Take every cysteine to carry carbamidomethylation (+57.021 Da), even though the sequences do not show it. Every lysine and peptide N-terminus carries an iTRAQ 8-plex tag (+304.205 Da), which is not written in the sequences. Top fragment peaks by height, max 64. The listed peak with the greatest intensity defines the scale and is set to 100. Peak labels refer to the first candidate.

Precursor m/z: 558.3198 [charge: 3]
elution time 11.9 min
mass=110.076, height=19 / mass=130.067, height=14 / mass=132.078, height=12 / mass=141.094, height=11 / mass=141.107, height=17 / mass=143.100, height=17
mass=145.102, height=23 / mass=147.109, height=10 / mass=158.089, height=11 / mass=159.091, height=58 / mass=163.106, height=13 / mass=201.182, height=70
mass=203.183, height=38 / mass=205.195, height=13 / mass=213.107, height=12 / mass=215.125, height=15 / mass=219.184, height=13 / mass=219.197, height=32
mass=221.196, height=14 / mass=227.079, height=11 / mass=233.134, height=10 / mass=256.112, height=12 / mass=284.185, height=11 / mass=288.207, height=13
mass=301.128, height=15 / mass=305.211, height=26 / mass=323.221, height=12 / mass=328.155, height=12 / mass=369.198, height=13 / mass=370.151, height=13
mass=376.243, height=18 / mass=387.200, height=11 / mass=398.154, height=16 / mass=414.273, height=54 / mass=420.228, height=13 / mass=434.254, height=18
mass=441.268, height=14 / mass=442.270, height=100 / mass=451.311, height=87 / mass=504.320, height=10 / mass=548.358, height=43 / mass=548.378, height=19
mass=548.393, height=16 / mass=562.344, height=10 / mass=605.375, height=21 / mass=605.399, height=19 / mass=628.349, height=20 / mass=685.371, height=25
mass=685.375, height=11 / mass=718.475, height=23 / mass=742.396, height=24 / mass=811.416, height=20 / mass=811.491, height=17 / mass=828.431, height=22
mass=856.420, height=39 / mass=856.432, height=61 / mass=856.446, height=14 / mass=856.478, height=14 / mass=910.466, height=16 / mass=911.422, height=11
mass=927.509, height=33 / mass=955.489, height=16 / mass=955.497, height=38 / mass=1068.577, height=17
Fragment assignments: 451.311 (y1), 548.378 (y2), 605.399 (y3), 718.475 (y4), 442.270 (b1), 628.349 (b2), 685.371 (b3), 742.396 (b4), 856.432 (b5), 955.497 (b6), 1068.577 (b7), 414.273 (a1), 927.509 (a6), 301.128 (internal WGG), 159.091 (imm(W)), 305.211 (cleaved tag)
Candidate: HWGGNVLGPK (0.99)
Mods: only the fixed ones | Molecular formula: C63[13C]14H121N21[15N]2O18 | Calculated mass: 1671.9670 Da | Precursor mass error: -17.6 ppm | Intensity explained: 43% | Bonds covered: 9 of 9 | Observed mass: 1671.938 Da | Stretches of unproven order: none

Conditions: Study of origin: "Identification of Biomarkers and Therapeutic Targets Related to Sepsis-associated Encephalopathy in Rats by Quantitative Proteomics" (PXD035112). The sample was taken from Rattus norvegicus. Experimental condition: strain: Sprague-Dawley; material: whole brain tissue; time: 24 h after surgery; mixed groups: cecal ligation and puncture sepsis and sham surgery. Proteins were subjected to digestion with trypsin. Instrument for these spectra: TripleTOF 5600.